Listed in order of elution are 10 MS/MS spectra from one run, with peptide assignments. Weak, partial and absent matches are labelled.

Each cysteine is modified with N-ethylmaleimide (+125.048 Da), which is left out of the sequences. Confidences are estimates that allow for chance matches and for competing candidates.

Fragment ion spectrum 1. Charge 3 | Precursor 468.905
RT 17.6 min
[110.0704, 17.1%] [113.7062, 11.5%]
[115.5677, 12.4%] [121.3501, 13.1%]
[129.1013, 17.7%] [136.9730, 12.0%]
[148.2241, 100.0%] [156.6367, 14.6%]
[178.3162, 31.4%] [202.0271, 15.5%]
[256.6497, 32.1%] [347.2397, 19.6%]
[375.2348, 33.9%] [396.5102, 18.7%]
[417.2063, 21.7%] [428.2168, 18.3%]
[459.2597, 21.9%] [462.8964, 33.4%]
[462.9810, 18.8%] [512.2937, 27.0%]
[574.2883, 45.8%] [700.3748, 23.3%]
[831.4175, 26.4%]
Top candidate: RSTTQMSTHLSR
Reliability: highly likely
PTMs: none | Elemental formula: C55H97N21O20S | Intensity explained: 41% | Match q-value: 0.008 | Precursor neutral mass: 1403.693 Da
Fragment assignments:
H immonium	110.07
y_4^2+	256.65
y_3	375.23
prec-H2O^3+	462.90
y_4	512.29
b_5	574.29
y_6	700.37
y_7	831.42

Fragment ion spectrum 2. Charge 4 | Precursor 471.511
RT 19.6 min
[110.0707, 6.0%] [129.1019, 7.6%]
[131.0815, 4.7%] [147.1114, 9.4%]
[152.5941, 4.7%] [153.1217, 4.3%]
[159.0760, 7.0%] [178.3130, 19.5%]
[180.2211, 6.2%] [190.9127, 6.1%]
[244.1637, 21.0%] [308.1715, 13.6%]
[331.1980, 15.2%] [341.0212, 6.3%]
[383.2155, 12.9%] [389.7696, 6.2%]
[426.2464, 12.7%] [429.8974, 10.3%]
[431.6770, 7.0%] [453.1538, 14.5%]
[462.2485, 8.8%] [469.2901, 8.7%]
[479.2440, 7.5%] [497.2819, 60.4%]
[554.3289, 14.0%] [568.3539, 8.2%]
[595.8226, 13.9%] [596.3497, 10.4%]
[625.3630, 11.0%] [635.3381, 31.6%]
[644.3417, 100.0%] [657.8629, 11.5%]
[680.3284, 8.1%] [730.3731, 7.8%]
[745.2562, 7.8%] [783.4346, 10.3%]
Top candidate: RTPAAVPPRPSPSHTPSK
Reliability: highly likely
PTMs: none | Elemental formula: C82H135N27O24 | Intensity explained: 59% | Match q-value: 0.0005 | Precursor neutral mass: 1882.015 Da
Fragment assignments:
H immonium	110.07
y_1-H2O	129.10
y_1	147.11
y_3	331.20
b_4	426.25
y_12^3+	429.90
a_5	469.29
b_5	497.28
a_6	568.35
y_11^2+	595.82
b_6	596.35
y_12-H2O^2+	635.34
y_12^2+	644.34
b_13^2+	657.86

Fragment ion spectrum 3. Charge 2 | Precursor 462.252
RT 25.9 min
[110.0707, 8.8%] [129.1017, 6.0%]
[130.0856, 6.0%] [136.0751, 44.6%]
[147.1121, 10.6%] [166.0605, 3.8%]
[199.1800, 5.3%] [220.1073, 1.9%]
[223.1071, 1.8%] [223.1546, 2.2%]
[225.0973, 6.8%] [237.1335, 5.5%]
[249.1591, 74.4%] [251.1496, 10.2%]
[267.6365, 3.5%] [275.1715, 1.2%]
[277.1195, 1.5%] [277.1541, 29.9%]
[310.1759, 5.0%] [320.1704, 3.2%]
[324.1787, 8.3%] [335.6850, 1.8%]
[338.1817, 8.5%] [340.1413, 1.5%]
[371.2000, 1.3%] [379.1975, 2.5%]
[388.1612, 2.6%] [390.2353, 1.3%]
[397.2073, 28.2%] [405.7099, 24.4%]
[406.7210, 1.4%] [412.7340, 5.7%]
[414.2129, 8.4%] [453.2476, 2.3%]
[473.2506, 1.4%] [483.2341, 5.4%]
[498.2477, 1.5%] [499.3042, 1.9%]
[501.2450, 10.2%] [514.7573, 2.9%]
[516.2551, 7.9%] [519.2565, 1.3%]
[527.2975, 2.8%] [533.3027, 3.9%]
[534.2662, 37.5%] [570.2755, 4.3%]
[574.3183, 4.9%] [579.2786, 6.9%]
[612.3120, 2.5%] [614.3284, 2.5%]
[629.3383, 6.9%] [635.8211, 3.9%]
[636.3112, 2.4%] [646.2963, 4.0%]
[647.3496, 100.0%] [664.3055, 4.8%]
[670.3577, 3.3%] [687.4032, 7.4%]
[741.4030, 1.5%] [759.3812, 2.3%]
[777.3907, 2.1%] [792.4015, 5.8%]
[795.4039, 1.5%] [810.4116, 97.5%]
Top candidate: IYLHSYK
Reliability: almost certain
PTMs: none | Elemental formula: C45H66N10O11 | Intensity explained: 86% | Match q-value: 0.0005 | Precursor neutral mass: 922.489 Da
Fragment assignments:
H immonium	110.07
y_1-H2O	129.10
y_1-NH3	130.09
Y immonium	136.08
y_1	147.11
int(LH-CO)	223.15
int(HS)	225.10
a_2	249.16
int(LH)	251.15
y_4^2+	267.64
b_2	277.15
y_2	310.18
int(LHS-H2O)	320.17
y_5^2+	324.18
int(LHS)	338.18
y_3-H2O	379.20
int(HSY)	388.16
b_3	390.24
y_3	397.21
y_6^2+	405.71
int(YLH)	414.21
prec-H2O^2+	453.25
a_4	499.30
int(YLHS)	501.25
y_4-H2O	516.26
b_4	527.30
y_4	534.27
b_5	614.33
y_5-H2O	629.34
y_5	647.35
b_6-H2O	759.38
b_6	777.39
y_6-H2O	792.40
y_6	810.41

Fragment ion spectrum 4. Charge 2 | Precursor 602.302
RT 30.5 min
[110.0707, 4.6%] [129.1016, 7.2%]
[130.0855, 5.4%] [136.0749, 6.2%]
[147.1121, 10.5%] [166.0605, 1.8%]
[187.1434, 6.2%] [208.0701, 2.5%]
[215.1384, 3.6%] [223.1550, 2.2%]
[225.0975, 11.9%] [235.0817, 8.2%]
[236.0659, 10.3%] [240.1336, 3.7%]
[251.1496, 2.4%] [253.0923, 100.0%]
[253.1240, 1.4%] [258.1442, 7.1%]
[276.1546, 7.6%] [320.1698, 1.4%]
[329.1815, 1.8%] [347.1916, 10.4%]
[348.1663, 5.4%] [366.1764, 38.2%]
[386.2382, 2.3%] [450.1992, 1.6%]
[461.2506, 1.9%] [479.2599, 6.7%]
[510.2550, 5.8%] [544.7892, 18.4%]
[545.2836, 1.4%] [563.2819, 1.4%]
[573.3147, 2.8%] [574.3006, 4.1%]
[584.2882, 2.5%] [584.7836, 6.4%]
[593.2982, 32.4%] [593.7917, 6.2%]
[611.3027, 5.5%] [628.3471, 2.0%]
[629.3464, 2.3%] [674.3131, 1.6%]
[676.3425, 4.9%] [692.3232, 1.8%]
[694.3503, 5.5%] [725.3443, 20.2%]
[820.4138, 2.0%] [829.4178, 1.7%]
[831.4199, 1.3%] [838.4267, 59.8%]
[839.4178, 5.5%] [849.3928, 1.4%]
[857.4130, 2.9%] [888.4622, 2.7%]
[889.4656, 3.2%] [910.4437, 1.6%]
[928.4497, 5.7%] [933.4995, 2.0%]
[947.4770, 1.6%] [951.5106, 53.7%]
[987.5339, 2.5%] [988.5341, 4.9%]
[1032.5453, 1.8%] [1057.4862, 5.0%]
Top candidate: DHILNTYAEK
Reliability: almost certain
PTMs: none | Elemental formula: C53H82N14O18 | Intensity explained: 85% | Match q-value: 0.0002 | Precursor neutral mass: 1202.589 Da
Fragment assignments:
H immonium	110.07
y_1-H2O	129.10
y_1-NH3	130.09
Y immonium	136.07
y_1	147.11
int(HI-CO)	223.16
a_2	225.10
b_2-H2O	235.08
int(HI)	251.15
b_2	253.09
y_2-H2O	258.14
y_2	276.15
y_3-H2O	329.18
y_3	347.19
b_3-H2O	348.17
b_3	366.18
int(NTYA)	450.20
b_4-H2O	461.25
b_4	479.26
y_4	510.26
y_9^2+	544.79
b_5	593.30
prec-NH3^2+	593.79
y_5	611.30
b_6-H2O	676.34
b_6	694.35
y_6	725.34
y_7-H2O	820.41
a_7	829.42
y_7	838.43
b_7	857.41
b_8-H2O	910.44
b_8	928.45
y_8-H2O	933.50
y_8	951.51
b_9	1057.49

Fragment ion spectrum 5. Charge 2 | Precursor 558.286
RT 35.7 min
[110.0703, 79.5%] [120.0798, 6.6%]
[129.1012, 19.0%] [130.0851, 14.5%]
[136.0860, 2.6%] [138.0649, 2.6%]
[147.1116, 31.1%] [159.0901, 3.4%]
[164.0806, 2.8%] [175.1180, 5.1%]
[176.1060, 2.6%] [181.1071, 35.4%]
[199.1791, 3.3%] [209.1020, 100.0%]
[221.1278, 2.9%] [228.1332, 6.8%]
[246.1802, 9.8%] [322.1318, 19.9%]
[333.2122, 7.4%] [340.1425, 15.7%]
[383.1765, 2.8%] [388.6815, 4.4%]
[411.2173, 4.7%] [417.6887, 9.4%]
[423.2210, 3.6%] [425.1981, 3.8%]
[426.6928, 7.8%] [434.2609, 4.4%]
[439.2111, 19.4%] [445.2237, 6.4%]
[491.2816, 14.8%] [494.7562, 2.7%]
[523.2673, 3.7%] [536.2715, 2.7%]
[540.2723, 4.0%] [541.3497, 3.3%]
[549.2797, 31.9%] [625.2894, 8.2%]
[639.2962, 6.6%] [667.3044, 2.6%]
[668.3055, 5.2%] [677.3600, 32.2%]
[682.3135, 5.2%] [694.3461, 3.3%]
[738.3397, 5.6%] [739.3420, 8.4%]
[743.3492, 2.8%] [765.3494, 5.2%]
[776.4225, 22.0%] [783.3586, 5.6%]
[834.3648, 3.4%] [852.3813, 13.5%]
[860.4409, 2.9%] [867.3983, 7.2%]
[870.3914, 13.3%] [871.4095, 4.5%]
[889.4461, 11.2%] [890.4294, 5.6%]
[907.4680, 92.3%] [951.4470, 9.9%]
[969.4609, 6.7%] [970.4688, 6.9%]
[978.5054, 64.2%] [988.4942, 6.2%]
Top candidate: HAMVWGTSVK
Reliability: almost certain
PTMs: none | Elemental formula: C50H78N14O13S | Intensity explained: 82% | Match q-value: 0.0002 | Precursor neutral mass: 1114.557 Da
Fragment assignments:
H immonium	110.07
y_1-H2O	129.10
y_1-NH3	130.09
y_1	147.11
W immonium	159.09
a_2	181.11
b_2	209.10
y_2	246.18
b_3-H2O	322.13
y_3	333.21
b_3	340.14
b_7-H2O^2+	383.18
a_4	411.22
b_8-H2O^2+	426.69
y_4	434.26
b_4	439.21
y_5	491.28
prec-H2O^2+	549.28
b_5	625.29
y_6	677.36
b_6	682.31
b_7-H2O	765.35
y_7	776.42
b_7	783.36
b_8-H2O	852.38
b_8	870.39
y_8	907.47
b_9-H2O	951.45
b_9	969.46
b_9 isotope	970.47
y_9	978.51

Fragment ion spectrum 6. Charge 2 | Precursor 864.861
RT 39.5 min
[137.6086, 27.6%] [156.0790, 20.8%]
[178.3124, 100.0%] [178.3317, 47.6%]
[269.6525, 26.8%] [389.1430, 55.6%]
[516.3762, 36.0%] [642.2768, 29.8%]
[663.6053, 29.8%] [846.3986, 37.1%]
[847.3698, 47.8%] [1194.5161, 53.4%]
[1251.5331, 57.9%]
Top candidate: EYNAGPNLDMQM[Oxidation]SDK
Reliability: less likely
Other possibilities: EYNAGPNLDM[Oxidation]QMSDK (less likely)
Localization is not certain.
Precursor neutral mass: 1727.707 Da
Fragment assignments, taking the likeliest candidate:
b_3-H2O	389.14
y_10	1194.52
y_11	1251.53

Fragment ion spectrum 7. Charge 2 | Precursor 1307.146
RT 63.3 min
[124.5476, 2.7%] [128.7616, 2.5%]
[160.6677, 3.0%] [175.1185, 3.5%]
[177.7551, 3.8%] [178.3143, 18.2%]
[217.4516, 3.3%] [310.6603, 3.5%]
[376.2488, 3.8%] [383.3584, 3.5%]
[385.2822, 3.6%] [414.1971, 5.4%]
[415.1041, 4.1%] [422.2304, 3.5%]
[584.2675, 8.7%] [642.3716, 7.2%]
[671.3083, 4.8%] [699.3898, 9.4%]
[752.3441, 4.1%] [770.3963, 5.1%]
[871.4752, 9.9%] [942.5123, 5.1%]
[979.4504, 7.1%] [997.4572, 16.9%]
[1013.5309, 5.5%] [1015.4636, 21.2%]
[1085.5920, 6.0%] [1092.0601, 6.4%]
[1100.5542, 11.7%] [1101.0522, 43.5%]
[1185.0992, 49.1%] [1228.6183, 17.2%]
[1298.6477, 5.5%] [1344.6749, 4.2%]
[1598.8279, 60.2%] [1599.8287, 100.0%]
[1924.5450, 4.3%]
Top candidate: SASPAPSGSSSVPGTTSAAAATAGPAWLR
Reliability: highly likely
PTMs: none | Elemental formula: C111H177N33O40 | Intensity explained: 54% | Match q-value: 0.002 | Precursor neutral mass: 2612.277 Da
Fragment assignments:
y_1	175.12
b_5	414.20
y_5	642.37
y_6	699.39
y_8	871.48
y_9	942.51
b_12-H2O	997.46
b_12	1015.46
y_24^2+	1100.55
prec-NH3^2+	1298.65
y_17	1598.83
y_17 isotope	1599.83

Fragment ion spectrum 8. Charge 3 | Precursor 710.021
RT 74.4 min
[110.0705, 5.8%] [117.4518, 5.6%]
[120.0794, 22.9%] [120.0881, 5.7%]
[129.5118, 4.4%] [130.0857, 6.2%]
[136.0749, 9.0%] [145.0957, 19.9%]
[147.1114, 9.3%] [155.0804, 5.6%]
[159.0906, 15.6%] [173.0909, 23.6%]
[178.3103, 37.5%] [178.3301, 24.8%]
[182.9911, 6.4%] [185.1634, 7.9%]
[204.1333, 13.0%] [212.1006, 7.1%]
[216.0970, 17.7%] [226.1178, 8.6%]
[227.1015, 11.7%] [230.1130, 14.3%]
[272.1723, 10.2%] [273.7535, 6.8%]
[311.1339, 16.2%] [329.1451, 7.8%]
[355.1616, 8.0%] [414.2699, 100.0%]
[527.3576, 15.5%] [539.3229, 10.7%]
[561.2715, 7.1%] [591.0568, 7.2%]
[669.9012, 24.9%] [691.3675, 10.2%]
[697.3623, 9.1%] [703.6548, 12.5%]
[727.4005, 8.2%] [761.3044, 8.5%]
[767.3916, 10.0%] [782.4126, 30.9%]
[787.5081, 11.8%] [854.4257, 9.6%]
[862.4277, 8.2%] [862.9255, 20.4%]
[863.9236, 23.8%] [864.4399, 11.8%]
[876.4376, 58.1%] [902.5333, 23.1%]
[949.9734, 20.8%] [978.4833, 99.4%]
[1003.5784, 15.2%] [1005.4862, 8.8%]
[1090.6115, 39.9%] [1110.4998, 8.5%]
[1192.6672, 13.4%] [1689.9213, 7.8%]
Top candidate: TAGFGMGIEFRDPAYPLSAK
Reliability: highly likely
PTMs: none | Elemental formula: C97H146N24O28S | Intensity explained: 36% | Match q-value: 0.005 | Precursor neutral mass: 2127.041 Da
Fragment assignments:
F immonium	120.08
y_1-NH3	130.09
Y immonium	136.07
a_2	145.10
y_1	147.11
b_2-H2O	155.08
b_2	173.09
b_3-H2O	212.10
b_3	230.11
y_12^2+	697.36
y_14^2+	782.41
y_16^2+	876.44
y_17^2+	949.97
y_18^2+	978.48
y_19-NH3^2+	1005.49
Likely also present: EAQSTDFLLPIGK/2 at m/z 709.88, with y_2 204.13, b_3 329.15, y_4 414.27, y_7 787.51, y_8 902.53, y_9 1003.58, y_10 1090.61

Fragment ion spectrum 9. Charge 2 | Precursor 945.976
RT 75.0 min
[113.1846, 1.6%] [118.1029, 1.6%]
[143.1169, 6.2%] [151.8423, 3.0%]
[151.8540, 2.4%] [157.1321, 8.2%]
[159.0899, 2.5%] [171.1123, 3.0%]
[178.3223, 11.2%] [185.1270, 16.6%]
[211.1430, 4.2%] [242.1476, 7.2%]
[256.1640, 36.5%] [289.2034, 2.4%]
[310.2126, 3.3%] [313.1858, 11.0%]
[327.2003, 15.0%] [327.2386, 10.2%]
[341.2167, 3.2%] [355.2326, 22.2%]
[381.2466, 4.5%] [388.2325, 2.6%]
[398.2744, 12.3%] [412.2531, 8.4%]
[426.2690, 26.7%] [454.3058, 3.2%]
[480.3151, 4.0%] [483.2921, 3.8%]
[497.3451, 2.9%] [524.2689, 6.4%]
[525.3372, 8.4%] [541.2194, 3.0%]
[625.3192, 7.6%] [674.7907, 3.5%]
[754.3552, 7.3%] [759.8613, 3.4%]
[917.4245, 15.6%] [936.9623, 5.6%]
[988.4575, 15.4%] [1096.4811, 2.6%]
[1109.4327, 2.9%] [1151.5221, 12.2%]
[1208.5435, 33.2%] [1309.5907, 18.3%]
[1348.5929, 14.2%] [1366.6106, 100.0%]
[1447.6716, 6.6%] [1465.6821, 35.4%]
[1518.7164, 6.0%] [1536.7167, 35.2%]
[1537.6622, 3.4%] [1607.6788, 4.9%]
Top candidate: ALAVAVGTGYAYETTFEK
Reliability: almost certain
PTMs: none | Elemental formula: C87H131N19O28 | Intensity explained: 85% | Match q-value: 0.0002 | Precursor neutral mass: 1889.937 Da
Fragment assignments:
int(AV-CO)	143.12
a_2	157.13
int(AV)	171.11
b_2	185.13
int(AVA)	242.15
b_3	256.16
int(VAVG)	327.20
a_4	327.24
int(AVAV)	341.22
b_4	355.23
a_5	398.27
b_5	426.27
a_6	497.35
y_4	524.27
b_6	525.34
y_5	625.32
y_6	754.36
y_14-H2O^2+	759.86
y_7	917.42
prec-H2O^2+	936.96
y_8	988.46
y_9	1151.52
y_10	1208.54
y_11	1309.59
y_12-H2O	1348.59
y_12	1366.61
y_13-H2O	1447.67
y_13	1465.68
y_14-H2O	1518.72
y_14	1536.72

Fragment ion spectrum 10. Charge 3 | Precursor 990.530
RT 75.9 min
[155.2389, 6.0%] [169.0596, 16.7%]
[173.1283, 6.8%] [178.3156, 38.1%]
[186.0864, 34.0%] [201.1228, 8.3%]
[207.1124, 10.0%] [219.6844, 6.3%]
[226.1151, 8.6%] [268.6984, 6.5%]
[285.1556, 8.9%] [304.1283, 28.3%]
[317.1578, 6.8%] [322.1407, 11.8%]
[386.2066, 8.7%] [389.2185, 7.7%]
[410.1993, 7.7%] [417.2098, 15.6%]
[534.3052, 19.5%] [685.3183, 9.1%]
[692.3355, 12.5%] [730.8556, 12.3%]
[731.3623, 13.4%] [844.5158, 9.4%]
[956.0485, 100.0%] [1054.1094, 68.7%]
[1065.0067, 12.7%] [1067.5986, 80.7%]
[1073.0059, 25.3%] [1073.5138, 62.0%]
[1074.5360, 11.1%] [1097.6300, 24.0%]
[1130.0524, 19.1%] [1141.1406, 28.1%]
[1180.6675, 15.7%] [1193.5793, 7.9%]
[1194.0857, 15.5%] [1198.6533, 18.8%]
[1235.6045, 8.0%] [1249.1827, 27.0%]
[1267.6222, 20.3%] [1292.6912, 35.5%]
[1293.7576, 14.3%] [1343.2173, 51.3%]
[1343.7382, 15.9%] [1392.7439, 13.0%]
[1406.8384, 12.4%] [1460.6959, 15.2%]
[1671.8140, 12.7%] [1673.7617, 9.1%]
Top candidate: GQVTSTDSSPVPGGGHVLLIPIAHYPTLR
Reliability: highly likely
PTMs: none | Elemental formula: C133H213N37O40 | Intensity explained: 57% | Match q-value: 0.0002 | Precursor neutral mass: 2968.568 Da
Fragment assignments:
b_2-NH3	169.06
int(VT-CO)	173.13
b_2	186.09
int(VT)	201.12
b_3	285.16
b_4	386.21
y_9^2+	534.31
y_18^2+	956.05
y_20^2+	1054.11
y_9	1067.60
y_21^2+	1097.63
y_22^2+	1141.14
y_10	1180.67
y_23^2+	1198.65
y_24^2+	1249.18
y_25^2+	1292.69
y_11	1293.76
y_26^2+	1343.22
y_27^2+	1392.74
y_12	1406.84

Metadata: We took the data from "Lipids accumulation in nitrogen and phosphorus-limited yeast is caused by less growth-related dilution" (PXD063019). The study's record names Yarrowia lipolytica and Rhodotorula toruloides. Conditions of this sample: strain: IFO0880; material: cells; method: label-free data-dependent acquisition, Orbitrap Fusion Lumos. Digestion enzyme: trypsin. Spectra were acquired by HCD fragmentation.